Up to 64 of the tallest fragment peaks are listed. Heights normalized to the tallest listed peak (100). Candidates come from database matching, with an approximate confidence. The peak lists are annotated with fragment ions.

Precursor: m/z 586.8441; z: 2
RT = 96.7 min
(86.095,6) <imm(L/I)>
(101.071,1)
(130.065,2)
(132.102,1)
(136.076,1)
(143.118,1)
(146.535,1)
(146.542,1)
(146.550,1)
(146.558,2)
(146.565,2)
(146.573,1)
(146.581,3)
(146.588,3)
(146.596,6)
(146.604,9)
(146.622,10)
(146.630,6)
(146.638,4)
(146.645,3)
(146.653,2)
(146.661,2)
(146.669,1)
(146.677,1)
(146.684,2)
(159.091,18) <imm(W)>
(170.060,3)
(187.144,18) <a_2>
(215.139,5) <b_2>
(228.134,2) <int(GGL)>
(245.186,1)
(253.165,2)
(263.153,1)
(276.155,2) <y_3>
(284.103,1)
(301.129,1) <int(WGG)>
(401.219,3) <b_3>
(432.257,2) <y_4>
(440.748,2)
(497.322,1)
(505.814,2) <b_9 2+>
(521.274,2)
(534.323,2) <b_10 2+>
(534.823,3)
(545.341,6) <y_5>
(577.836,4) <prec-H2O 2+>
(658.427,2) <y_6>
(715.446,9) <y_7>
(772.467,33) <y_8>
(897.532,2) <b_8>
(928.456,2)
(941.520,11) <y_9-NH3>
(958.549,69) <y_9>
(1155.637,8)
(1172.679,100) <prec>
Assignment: TLWGGLLRLGS
Probability: 99%
Modifications: none; Formula: C54H89N15O14; Precursor mass error: +2.0 ppm; Share of listed intensity explained: 76%; Backbone bonds with an ion: 9 of 10; Precursor neutral mass: 1171.674 Da; Stretches of unproven order: T1-L2

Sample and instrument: The sample material stems from Homo sapiens. Sample conditions: run type: fraction series; strain: SK-N-MC expressing HLA-A*02:01; material: cells; health: Ewing sarcoma; treatment: untreated; extract: HLA class I peptides (bb7.2 immunoprecipitation); fraction: 3. Digestion: none; peptides measured without protease treatment. Spectra were acquired on Orbitrap Fusion.